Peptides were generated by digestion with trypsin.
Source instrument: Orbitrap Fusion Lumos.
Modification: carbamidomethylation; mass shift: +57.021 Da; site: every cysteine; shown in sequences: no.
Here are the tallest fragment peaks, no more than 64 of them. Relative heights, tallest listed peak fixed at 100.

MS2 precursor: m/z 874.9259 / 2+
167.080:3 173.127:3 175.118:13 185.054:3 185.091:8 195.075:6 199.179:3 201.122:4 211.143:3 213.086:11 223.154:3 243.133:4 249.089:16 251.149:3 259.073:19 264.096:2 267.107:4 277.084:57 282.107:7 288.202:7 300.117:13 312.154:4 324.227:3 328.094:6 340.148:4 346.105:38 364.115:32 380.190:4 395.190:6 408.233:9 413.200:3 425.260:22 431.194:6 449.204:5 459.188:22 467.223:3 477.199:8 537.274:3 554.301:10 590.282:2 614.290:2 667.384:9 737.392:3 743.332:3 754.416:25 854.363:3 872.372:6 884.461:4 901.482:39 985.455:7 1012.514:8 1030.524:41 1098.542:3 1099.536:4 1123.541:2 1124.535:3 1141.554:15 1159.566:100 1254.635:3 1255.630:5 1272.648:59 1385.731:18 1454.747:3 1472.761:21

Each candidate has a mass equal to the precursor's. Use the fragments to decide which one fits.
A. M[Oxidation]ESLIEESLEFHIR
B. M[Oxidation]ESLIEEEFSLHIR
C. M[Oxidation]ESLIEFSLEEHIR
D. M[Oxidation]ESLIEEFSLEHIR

The answer is M[Oxidation]ESLIEEFSLEHIR, option D. Number of matched b and y ions: 13 for A, 13 for B, 13 for C and 16 for D.

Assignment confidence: almost certain, 99%
Assigned peaks:
173.127 int. SL-28
175.118 y1
201.122 int. SL
213.086 b2-64
223.154 int. HI-28
243.133 int. IE
249.089 a2
251.149 int. HI
259.073 b2-18
267.107 int. EH
277.084 b2
288.202 y2
300.117 b3-64
346.105 b3-18
364.115 b3
380.190 int. LEH
408.233 y3-17
413.200 b4-64
425.260 y3
449.204 a4
459.188 b4-18
467.223 int. SLEH
477.199 b4
537.274 y4-17
554.301 y4
590.282 b5
667.384 y5
737.392 y6-17
754.416 y6
884.461 y7-17
901.482 y7
1012.514 y8-18
1030.524 y8
1141.554 y9-18
1159.566 y9
1254.635 y10-18
1255.630 y10-17
1272.648 y10
1385.731 y11
1454.747 y12-18
1472.761 y12